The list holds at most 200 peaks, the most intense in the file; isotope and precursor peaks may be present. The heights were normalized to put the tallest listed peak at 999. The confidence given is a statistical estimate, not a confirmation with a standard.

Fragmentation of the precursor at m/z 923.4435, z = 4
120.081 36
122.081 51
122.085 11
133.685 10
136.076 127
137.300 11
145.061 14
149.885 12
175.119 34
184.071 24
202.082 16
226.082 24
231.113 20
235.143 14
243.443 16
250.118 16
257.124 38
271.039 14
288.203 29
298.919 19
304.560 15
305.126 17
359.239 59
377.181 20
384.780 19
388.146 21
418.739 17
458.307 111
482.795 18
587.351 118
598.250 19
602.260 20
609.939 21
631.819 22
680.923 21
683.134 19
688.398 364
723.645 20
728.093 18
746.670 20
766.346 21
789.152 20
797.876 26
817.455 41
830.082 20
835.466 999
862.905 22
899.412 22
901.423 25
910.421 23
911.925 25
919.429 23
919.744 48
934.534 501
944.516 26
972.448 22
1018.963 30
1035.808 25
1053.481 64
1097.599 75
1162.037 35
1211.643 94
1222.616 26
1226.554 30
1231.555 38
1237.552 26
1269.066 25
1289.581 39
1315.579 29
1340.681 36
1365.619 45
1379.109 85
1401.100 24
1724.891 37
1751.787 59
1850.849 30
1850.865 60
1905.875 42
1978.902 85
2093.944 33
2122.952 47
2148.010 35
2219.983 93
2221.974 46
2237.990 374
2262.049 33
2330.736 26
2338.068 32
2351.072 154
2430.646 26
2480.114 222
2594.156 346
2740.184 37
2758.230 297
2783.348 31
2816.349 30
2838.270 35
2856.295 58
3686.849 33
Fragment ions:
y1 +R 175.119
y2 +L 288.203
y3 +A 359.239
y4 +V 458.307
y5 +E 587.351
y6 +T 688.398
y7 +F 835.466
y8 +V 934.534
y9 +Y 1097.599
y10 +N 1211.643
y11 +E 1340.681
b2 +GS 145.061
b3 +G 202.082
b13 1315.579
b17 1751.787
b18 +V 1850.849
b19 +Q 1978.902
b21 +GS 2122.952
b22 +D 2237.990
b22^3 746.670
b23 +I 2351.072
b24 +E 2480.114
b25 +N 2594.156
b26^2 +Y 1379.109
b26^3 919.744
b27 +V 2856.295
y7-H2O 817.455
b3-H2O 184.071
b7-H2O 602.260
b22-H2O 2219.983
b24-H2O^2 1231.555
b26-NH3 2740.184
b27-H2O 2838.270
int. NYV 377.181
int. QGSD 388.146
imm F 120.081
imm Y 136.076
Suggested sequence: GSGMSSLAQIMHDLGHEVQGSDIENYVFTEVALR, secure
Mods: none
Chemical formula: C158H248N44O54S2
Calculated monoisotopic mass: 3689.7454 Da
Precursor mass error: -0.1 ppm
Bonds covered: 19 of 33
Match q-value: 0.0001
Observed mass: 3689.745 Da
Order taken from the database: G1-S2, M4-D13, L14-E17, G20-S21

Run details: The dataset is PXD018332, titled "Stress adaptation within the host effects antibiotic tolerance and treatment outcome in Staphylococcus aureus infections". The sample analysed here came from Staphylococcus aureus. Recorded for this sample: extract: insoluble protein fraction, trypsin digest. The digesting enzyme was trypsin. For these measurements the instrument was Q Exactive.